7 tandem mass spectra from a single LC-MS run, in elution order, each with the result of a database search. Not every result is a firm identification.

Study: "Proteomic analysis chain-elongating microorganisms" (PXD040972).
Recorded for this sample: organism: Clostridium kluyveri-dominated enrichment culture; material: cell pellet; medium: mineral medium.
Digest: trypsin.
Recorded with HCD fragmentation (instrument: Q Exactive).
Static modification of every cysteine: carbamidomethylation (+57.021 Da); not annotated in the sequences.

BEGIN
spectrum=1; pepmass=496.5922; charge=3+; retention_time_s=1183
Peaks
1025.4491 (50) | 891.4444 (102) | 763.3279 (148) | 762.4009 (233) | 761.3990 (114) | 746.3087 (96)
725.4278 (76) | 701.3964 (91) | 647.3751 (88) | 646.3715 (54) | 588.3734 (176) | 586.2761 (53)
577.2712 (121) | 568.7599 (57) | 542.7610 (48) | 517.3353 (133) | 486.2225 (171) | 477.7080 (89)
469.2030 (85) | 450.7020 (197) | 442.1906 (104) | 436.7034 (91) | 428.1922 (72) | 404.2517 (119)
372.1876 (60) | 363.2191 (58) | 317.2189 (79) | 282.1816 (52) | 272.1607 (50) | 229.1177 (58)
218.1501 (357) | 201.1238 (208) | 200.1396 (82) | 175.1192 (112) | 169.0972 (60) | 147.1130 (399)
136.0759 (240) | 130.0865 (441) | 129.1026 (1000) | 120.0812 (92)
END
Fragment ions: 129.1026 is y1-H2O; 130.0865 is y1-NH3; 147.1130 is y1; 218.1501 is y2; 136.0759 is immonium Y; 201.1238 is y2-NH3; 450.7020 is b8++; 588.3734 is y6; 517.3353 is y5; 577.2712 is b11-H2O++; 404.2517 is y4; 442.1906 is b8-NH3++; 746.3087 is b7-NH3; 477.7080 is b9-NH3++; 469.2030 is b5-NH3; 200.1396 is y2-H2O; 317.2189 is y3; 725.4278 is y7; 372.1876 is b4; 169.0972 is b2-NH3; 363.2191 is y7++; 586.2761 is b11++; 272.1607 is ALS internal; 542.7610 is b10++
Potential peptides:
1. KGADNYNHALSVAK (75%)

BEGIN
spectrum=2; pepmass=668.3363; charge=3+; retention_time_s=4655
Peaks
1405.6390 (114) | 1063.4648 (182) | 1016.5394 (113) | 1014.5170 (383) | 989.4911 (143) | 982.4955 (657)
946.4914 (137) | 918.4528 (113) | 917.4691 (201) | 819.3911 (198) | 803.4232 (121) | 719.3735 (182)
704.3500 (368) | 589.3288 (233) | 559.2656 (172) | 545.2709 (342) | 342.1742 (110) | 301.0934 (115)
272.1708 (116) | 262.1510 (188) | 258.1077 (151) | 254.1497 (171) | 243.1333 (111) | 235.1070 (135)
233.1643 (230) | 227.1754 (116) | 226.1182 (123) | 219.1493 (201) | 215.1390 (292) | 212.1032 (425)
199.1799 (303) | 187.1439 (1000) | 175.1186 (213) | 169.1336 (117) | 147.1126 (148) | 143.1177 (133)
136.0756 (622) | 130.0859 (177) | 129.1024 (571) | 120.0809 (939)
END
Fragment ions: nothing assigned
Potential peptides: no reliable match

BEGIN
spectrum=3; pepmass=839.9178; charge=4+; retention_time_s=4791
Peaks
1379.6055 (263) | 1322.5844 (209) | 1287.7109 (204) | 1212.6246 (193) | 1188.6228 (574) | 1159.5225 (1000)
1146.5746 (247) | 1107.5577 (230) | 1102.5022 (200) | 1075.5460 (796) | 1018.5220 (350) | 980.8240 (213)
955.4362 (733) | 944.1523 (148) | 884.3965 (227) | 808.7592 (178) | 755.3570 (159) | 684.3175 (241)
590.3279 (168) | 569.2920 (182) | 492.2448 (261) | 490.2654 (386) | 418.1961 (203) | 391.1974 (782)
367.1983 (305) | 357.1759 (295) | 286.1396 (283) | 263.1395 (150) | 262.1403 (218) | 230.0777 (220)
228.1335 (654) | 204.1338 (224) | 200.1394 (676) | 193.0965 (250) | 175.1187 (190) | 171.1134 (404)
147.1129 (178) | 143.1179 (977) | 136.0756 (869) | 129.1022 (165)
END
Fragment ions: 143.1179 is a2; 171.1134 is b2; 357.1759 is EQV internal; 286.1396 is b3; 1146.5746 is y10; 1107.5577 is y19++; 262.1403 is y2; 1212.6246 is y21++; 569.2920 is PIDDK internal; 147.1129 is y1; 808.7592 is y21+++; 129.1022 is y1-H2O
Potential peptides:
1. AVDNQTSDTPIDDKETIRIPVSEEQVNVDK selected as M+1 (55%)

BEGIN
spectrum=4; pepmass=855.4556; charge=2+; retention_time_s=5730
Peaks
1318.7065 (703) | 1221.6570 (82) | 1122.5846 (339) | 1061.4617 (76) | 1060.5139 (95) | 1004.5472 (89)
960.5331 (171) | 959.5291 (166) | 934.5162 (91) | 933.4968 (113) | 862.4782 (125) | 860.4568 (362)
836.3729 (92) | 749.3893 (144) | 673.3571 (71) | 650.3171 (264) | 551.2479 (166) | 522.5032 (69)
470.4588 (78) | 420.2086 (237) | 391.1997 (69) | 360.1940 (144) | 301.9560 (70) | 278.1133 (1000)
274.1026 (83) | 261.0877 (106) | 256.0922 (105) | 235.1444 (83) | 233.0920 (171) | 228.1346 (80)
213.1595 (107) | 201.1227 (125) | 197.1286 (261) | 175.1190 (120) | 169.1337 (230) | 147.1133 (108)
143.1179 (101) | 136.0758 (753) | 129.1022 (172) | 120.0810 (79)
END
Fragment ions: 278.1133 is b2; 136.0758 is immonium Y; 1318.7065 is y12; 860.4568 is y8; 1122.5846 is y10; 197.1286 is PV internal; 169.1337 is PV-CO internal; 960.5331 is y9 M+1; 959.5291 is y9; 360.1940 is PVY internal; 201.1227 is LS internal; 175.1190 is y1; 261.0877 is b2-NH3; 1221.6570 is y11; 228.1346 is NI internal; 391.1997 is b3
Potential peptides:
1. YNIPVYVGLSNSNIR selected as M+1 (99%)
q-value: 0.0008 | Order not fixed by the main ion series: Y1-N2, G8-I14

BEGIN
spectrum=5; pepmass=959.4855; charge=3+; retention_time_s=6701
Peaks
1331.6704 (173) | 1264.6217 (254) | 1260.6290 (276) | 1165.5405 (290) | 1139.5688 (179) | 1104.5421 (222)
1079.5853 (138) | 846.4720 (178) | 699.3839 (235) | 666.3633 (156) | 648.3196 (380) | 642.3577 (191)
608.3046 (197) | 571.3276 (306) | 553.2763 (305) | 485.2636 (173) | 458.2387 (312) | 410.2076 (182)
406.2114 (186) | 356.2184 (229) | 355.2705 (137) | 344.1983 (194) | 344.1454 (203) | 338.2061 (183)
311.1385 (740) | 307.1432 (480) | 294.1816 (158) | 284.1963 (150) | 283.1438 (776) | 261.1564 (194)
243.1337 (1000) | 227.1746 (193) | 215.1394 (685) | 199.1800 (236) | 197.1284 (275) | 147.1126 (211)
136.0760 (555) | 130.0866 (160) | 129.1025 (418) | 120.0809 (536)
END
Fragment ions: 243.1337 is b2; 215.1394 is a2; 120.0809 is immonium F; 307.1432 is y2; 129.1025 is y1-H2O; 553.2763 is y4; 356.2184 is b3; 147.1126 is y1; 406.2114 is y3; 338.2061 is b3-H2O; 485.2636 is b4; 130.0866 is y1-NH3; 666.3633 is y5; 1079.5853 is y9
Potential peptides:
1. ELIEIMSEDHDKINQATQLLFVCK selected as M+2 (80%)
2. ELIEIMSEDHDKIN[Deamidated]QATQLLFVCK selected as M+1 (5%)
Deamidation and a 13C precursor both add about 1 Da.

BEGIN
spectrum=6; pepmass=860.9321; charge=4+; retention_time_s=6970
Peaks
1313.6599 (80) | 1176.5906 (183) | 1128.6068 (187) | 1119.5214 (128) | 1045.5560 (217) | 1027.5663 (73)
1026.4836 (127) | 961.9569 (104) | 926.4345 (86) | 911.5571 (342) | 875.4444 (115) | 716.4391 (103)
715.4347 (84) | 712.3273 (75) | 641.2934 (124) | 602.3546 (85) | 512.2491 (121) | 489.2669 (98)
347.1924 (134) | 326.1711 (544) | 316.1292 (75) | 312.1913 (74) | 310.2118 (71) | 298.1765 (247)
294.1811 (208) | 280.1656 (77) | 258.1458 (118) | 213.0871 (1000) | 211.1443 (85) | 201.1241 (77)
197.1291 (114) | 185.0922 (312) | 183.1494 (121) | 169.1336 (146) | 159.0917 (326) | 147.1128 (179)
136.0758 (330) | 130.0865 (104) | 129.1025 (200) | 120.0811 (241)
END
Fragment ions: 911.5571 is y9; 159.0917 is immonium W; 120.0811 is immonium F; 294.1811 is TPL-H2O internal; 129.1025 is y1-H2O; 1128.6068 is y11; 147.1128 is y1; 258.1458 is TVG internal; 130.0865 is y1-NH3; 716.4391 is y7 M+1; 489.2669 is y5; 602.3546 is y6; 715.4347 is y7; 312.1913 is TPL internal; 310.2118 is PVI internal
Potential peptides:
1. KNALEHLECAWEN[Deamidated]GFTPLTVGCPVIIGDGLK selected as M+1 (50%)

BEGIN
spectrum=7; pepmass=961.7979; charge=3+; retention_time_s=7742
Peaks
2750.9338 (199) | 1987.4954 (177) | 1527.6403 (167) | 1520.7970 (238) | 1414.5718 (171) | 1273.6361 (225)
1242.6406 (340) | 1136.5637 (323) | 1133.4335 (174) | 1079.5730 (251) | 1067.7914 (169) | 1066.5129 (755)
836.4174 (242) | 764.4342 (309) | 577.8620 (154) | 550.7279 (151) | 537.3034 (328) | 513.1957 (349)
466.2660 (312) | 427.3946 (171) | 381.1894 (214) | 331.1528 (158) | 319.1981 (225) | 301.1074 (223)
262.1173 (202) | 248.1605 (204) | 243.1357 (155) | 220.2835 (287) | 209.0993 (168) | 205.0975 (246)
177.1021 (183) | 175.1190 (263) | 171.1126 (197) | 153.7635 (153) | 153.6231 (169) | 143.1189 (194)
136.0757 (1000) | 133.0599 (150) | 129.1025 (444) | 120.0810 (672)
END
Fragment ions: 136.0757 is immonium Y; 120.0810 is immonium F; 129.1025 is y1-H2O; 1242.6406 is y12; 537.3034 is y5; 466.2660 is y4; 764.4342 is y8; 1079.5730 is y11; 319.1981 is y3; 248.1605 is y2; 1414.5718 is b13
Potential peptides:
1. FPDFTTPDESYGGLIYSDLGAVAFATK selected as M+1 (90%)
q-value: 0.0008 | Order not fixed by the main ion series: F1-G13, S17-L19, G20-V22, T26-K27